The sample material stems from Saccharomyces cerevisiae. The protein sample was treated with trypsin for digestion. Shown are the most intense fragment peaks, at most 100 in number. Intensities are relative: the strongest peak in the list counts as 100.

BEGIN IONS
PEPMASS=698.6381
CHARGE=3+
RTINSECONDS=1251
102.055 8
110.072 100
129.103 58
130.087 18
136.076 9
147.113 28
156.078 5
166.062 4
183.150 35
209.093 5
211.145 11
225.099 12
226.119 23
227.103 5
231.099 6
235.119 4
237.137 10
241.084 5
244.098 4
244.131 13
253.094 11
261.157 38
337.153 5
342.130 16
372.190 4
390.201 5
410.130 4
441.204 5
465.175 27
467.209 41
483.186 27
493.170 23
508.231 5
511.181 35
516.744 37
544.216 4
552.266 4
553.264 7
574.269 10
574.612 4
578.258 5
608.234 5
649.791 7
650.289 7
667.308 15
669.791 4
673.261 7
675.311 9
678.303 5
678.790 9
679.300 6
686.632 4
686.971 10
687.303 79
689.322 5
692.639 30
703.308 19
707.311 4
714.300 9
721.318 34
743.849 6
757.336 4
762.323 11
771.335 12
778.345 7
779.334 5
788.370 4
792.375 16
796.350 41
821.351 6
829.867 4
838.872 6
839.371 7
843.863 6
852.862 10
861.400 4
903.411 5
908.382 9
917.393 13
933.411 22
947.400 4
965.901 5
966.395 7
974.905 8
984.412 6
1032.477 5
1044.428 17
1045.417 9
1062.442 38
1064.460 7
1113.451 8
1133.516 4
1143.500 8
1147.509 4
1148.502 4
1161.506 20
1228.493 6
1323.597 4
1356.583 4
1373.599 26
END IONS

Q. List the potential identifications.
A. EEDHPIPEDVHENYENK (almost certain)

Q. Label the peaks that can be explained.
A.
- a(1)+, 102.055
- immonium H, 110.072
- y(1)-H2O+, 129.103
- y(1)-NH3+, 130.087
- immonium Y, 136.076
- y(1)+, 147.113
- internal PI-CO, 183.150
- internal PE-H2O, 209.093
- internal PI, 211.145
- internal DH-CO, 225.099
- internal PE, 227.103
- a(2)+, 231.099
- internal HP, 235.119
- internal VH, 237.137
- b(2)-H2O+, 241.084
- y(2)-NH3+, 244.131
- internal DH, 253.094
- y(2)+, 261.157
- internal PED, 342.130
- y(3)-H2O+, 372.190
- y(3)+, 390.201
- y(7)++, 467.209
- a(4)+, 483.186
- b(4)-H2O+, 493.170
- y(8)-NH3++, 508.231
- b(4)+, 511.181
- y(8)++, 516.744
- internal HENY, 544.216
- internal PIPED, 552.266
- y(4)+, 553.264
- y(14)+++, 574.269
- internal PEDVH, 578.258
- b(5)+, 608.234
- b(11)++, 649.791
- b(11)++ isotope, 650.289
- y(5)+, 667.308
- y(11)-H2O++, 678.303
- y(11)-NH3++, 678.790
- y(11)++, 687.303
- parent-H2O+++, 692.639
- b(6)-H2O+, 703.308
- b(6)+, 721.318
- y(12)++, 743.849
- b(13)-H2O++, 762.323
- b(13)++, 771.335
- y(6)-H2O+, 778.345
- y(13)++, 792.375
- y(6)+, 796.350
- b(14)-H2O++, 843.863
- b(14)++, 852.862
- b(15)-H2O++, 908.382
- b(15)++, 917.393
- y(7)+, 933.411
- b(16)-NH3++, 965.901
- b(16)-NH3++ isotope, 966.395
- y(8)+, 1032.477
- b(9)-H2O+, 1044.428
- b(9)+, 1062.442
- a(10)+, 1133.516
- b(10)-H2O+, 1143.500
- y(9)+, 1147.509
- b(10)+, 1161.506
- y(11)-NH3+, 1356.583
- y(11)+, 1373.599